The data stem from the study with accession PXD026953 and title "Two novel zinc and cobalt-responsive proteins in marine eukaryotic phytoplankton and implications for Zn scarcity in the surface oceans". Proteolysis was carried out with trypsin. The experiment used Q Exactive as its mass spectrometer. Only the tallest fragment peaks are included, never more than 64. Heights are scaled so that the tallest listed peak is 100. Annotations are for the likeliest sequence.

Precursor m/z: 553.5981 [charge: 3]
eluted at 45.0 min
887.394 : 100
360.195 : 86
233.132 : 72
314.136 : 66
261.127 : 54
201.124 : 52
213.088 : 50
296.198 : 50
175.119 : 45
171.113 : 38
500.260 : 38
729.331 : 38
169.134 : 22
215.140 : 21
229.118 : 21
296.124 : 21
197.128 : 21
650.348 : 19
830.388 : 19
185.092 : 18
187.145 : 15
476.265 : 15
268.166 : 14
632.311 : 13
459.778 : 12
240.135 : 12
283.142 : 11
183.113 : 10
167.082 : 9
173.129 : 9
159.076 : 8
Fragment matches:
* 175.12 = y1
* 500.26 = y4
* 729.33 = y7
* 830.39 = y8
* 887.39 = y9
* 261.13 = b2
* 360.20 = b3
* 197.13 = b2-CH4SO
* 296.20 = b3-CH4SO
* 233.13 = a2
* 159.08 = int GT
* 173.13 = int TV-CO
* 183.11 = int TV-H2O
* 185.09 = int PD-CO
* 201.12 = int TV
* 213.09 = int PD
* 296.12 = int PDT-H2O
* 314.14 = int PDT
Leading candidate: M(ox)LVPDTVGTGGDSHTR, probability 0.90
PTMs: oxidation on M1
Formula: C67H111N21O26S
Calculated monoisotopic mass: 1657.7730 Da
Matched intensity: 77%
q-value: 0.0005
Order not fixed by the main ion series: M1-L2, P4-V7, G10-D12, S13-T15